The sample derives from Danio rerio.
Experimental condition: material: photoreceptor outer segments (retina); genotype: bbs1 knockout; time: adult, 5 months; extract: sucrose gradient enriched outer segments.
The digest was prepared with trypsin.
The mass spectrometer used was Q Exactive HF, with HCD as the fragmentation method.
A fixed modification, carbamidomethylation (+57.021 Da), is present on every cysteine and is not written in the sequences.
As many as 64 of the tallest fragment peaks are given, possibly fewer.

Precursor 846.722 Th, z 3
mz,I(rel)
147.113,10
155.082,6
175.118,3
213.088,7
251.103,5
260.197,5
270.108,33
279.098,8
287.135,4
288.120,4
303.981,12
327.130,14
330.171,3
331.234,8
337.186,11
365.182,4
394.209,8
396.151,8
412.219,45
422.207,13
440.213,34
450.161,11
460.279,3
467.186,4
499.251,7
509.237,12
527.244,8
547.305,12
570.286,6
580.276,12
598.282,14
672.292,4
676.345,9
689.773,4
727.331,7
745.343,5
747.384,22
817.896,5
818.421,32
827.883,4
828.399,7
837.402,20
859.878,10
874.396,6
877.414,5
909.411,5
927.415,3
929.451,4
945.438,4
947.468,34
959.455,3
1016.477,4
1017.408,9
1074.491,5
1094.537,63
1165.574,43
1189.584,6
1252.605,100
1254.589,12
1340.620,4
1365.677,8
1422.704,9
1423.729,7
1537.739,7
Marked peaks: 175.118 -> y1; 251.103 -> a2; 279.098 -> b2; 827.883 -> y15-CH4SO++; 859.878 -> y15++; 877.414 -> y16-CH4SO++; 909.411 -> y16++; 1017.408 -> y8; 1340.620 -> y11
Leading candidate: DYITEVVGSSM[+15.9949]PLIGEHQM[+15.9949]EDR
Match probability: 90%
Modified residues: oxidation on M11 and oxidation on M19 | Chemical formula: C106H168N28O40S2 | Theoretical neutral mass: 2537.1414 Da | Explained intensity: 7% | Bond coverage: 6 of 21 | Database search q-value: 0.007 | Species: Danio rerio
Looks chimeric with: GPDGLSAFEAAESEAIK (2+, m/z 846.41): 147.113 -> y1; 155.082 -> b2; 260.197 -> y2; 270.108 -> b3; 327.130 -> b4; 331.234 -> y3; 440.213 -> b5; 460.279 -> y4; 527.244 -> b6; 547.305 -> y5; 598.282 -> b7; 747.384 -> y7; 818.421 -> y8; 874.396 -> b9; 947.468 -> y9; 1094.537 -> y10; 1165.574 -> y11; 1252.605 -> y12; 1422.704 -> y14; 1537.739 -> y15